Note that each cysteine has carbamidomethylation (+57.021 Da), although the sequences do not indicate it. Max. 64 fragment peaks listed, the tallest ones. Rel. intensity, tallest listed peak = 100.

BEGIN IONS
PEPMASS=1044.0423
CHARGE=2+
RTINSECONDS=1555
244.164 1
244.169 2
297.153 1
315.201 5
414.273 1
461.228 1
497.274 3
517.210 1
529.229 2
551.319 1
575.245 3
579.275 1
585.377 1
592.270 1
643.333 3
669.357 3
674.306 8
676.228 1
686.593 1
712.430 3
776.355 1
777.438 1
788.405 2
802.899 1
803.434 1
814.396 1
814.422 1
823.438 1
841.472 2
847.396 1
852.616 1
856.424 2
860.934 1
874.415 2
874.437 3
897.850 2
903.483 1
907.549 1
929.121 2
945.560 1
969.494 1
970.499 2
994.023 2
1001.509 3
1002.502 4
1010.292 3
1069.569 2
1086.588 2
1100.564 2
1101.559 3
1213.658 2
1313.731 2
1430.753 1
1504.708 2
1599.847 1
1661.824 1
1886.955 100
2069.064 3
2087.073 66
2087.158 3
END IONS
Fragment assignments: {"y2": 244.164, "y3": 315.201, "y4": 414.273, "y8": 712.430, "y9": 841.472, "y10": 1001.509, "y11": 1100.564, "y12": 1213.658, "y16": 1661.824, "y19": 1886.955, "b6": 497.274, "b9": 874.437, "b11": 1086.588, "b9-H2O": 856.424, "b10-H2O": 969.494, "parent": 2087.073, "PAGA internal": 297.153, "PAGAYD internal": 575.245, "y11 M+1": 1101.559}
Candidate peptides:
1) TVPAGAYDVIVCEGAVAVAPK [99%]
Modified residues: only the fixed ones
Molecular formula: C93H151N23O29S
Theoretical neutral mass: 2086.0769 Da
Precursor error: -3.3 ppm
Share of listed intensity explained: 74%
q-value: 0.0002
Neutral mass: 2086.070 Da

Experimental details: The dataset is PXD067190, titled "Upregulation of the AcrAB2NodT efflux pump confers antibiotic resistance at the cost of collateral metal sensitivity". Derived from Caulobacter vibrioides. The sample: material: whole cells (total protein fraction). The protein sample was treated with trypsin for digestion. Spectra were acquired on timsTOF Pro.